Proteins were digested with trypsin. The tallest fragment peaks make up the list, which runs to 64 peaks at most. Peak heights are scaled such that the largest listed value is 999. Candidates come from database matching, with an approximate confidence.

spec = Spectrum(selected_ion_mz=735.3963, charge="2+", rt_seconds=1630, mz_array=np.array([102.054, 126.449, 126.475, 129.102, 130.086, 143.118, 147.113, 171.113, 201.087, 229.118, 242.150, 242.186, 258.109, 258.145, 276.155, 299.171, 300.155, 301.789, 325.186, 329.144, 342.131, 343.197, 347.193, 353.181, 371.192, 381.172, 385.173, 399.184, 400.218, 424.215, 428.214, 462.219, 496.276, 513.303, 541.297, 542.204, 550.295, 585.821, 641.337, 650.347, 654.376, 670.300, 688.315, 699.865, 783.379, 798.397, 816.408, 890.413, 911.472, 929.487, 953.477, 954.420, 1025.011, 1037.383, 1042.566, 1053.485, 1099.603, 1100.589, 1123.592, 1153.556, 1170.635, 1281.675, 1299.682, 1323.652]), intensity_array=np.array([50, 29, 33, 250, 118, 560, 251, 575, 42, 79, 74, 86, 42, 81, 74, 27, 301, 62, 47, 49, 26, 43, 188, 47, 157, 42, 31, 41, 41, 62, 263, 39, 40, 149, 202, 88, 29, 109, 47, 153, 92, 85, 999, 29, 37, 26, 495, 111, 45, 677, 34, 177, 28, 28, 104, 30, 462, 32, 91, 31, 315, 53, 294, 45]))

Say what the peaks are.
y1 +K at 147.113, y2 +E at 276.155, y3 +A at 347.193, y4 +D at 462.219, y6 +PE at 688.315, y7 +K at 816.408, y8 +L at 929.487, y9 +I at 1042.566, y10 +G at 1099.603, y11 +A at 1170.635, y11++ at 585.821, y12 +E at 1299.682, y12++ at 650.347, b2 +AV at 171.113, b3 +E at 300.155, b4 +A at 371.192, b5 +G at 428.214, b6 +I at 541.297, b7 +L at 654.376, b11 at 1123.592, y1-H2O at 129.102, y1-NH3 at 130.086, y2-H2O at 258.145, y6-H2O at 670.300, y7-H2O at 798.397, y8-H2O at 911.472, y12-H2O at 1281.675, y12-H2O++ at 641.337, b4-H2O at 353.181, b10-NH3++ at 496.276, a2 at 143.118, a4 at 343.197, a5 at 400.218, a6 at 513.303, int(EA) at 201.087, int(VE) at 229.118, int(AGI) at 242.150, int(LK) at 242.186, int(EAG) at 258.109, int(PED) at 342.131, E immonium at 102.054

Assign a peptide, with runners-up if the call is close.
1. AVEAGILKPEDAEK (99%)

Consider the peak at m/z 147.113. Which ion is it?
mz=147.113; ion=y1; description=the last residue (K), charge 1+

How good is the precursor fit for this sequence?
A theoretical m/z of 735.3959 puts the error at +0.5 ppm.

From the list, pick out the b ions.
b2, b3, b4, b5, b6, b7 and b11.